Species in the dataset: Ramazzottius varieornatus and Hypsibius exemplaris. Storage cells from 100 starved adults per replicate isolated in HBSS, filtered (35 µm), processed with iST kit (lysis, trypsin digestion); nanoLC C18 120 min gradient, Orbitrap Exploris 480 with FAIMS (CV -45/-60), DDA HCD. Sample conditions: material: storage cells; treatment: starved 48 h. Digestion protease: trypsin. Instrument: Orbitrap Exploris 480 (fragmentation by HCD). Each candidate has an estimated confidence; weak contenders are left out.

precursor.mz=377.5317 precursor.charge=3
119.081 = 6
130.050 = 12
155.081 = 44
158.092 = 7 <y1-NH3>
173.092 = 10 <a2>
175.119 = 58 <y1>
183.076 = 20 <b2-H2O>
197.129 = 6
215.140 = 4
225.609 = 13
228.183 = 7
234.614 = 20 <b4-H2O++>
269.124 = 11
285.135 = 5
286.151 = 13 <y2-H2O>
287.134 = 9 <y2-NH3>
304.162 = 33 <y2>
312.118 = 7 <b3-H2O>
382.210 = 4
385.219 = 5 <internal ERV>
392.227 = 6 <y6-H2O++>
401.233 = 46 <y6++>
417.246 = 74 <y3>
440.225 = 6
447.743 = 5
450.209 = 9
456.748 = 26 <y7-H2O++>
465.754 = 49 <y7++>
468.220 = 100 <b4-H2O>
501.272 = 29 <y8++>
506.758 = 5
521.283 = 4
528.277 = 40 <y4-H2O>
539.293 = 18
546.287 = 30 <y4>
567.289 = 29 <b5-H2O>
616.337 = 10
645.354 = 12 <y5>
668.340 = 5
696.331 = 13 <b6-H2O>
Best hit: EAERVELER (firm, 99%)
Modified residues: none; Calculated monoisotopic mass: 1129.5728 Da; Precursor mass error: +0.5 ppm; Intensity explained: 79%; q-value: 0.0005; Protein match: Uncharacterized protein (RvY_07952-1, A0A1D1V478); Residues: 192-200; Protein's organism: Ramazzottius varieornatus; Precursor neutral mass: 1129.573 Da; Stretches of unproven order: none